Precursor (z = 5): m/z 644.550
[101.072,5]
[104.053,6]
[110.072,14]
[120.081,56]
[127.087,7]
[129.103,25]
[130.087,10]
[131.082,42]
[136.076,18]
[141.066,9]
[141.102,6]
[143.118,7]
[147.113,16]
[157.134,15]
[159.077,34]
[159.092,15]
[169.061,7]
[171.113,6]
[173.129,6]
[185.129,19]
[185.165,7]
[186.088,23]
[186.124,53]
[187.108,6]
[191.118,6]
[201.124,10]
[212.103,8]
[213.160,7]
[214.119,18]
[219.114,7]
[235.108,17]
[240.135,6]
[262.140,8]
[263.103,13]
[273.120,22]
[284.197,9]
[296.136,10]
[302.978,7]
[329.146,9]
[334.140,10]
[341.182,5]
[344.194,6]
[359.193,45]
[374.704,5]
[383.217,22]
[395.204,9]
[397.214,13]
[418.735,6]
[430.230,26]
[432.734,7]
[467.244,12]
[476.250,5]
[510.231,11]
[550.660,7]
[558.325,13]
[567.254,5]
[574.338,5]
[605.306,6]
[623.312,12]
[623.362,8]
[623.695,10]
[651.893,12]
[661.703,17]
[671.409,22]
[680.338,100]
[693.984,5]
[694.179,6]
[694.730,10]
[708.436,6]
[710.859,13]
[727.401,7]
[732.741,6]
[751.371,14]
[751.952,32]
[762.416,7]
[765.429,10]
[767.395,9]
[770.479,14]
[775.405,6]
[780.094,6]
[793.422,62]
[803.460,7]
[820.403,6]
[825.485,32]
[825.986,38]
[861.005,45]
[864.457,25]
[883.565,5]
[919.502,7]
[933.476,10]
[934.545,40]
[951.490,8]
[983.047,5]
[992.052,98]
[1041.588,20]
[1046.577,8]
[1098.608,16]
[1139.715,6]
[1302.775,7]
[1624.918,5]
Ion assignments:
mz,ion
147.11,y1
262.14,y2
359.19,y3
430.23,y4
558.33,y5
671.41,y6
770.48,y7
883.57,y8
1139.72,y10
1302.78,y11
651.89,y11^2
708.44,y12^2
751.95,y13^2
825.49,y14^2
550.66,y14^3
861.01,y15^2
574.34,y15^3
934.55,y16^2
623.36,y16^3
992.05,y17^2
661.70,y17^3
1041.59,y18^2
694.73,y18^3
1098.61,y19^2
732.74,y19^3
159.08,b2
296.14,b3
395.20,b4
510.23,b5
623.31,b6
680.34,b7
793.42,b8
397.21,b8^2
864.46,b9
432.73,b9^2
951.49,b10
476.25,b10^2
129.10,y1-H2O
130.09,y1-NH3
341.18,y3-H2O
983.05,y17-H2O^2
141.07,b2-H2O
605.31,b6-H2O
775.41,b8-H2O
933.48,b10-H2O
467.24,b10-H2O^2
131.08,a2
765.43,a8
143.12,internal LG-CO
157.13,internal LA-CO
171.11,internal LG
173.13,internal SL-CO
185.13,internal LA
185.17,internal LV-CO
186.09,internal AN
186.12,internal NV-CO
191.12,internal FA-CO
201.12,internal SL
213.16,internal LV
214.12,internal NV
219.11,internal FA
235.11,internal FS
263.10,internal DF
273.12,internal SAN
284.20,internal LGL
329.15,internal NVD
334.14,internal DFA
101.07,imm(Q)
110.07,imm(H)
120.08,imm(F)
136.08,imm(Y)
623.70,y16^3 13C
825.99,y14^2 13C
Top hit: GTHVDLGLASANVDFAFSLYKQLVLKAPDK as its M+1 isotope
Probability: 50%
Lower-ranked matches: GTHVDLGLASAN(deam)VDFAFSLYKQLVLKAPDK - 35%
A deamidated peptide is hard to tell from a heavier isotope of the unmodified one.
Protein match: Alpha-1-antichymotrypsin (SERPINA3, P01011); Position in protein: 42-71; Taxon: Homo sapiens; Observed mass: 3217.714 Da (M+1 peak)

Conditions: Sample source (organism): Homo sapiens. Sample conditions: material: blood plasma. The digest was prepared with trypsin. Precursor fragmentation: HCD.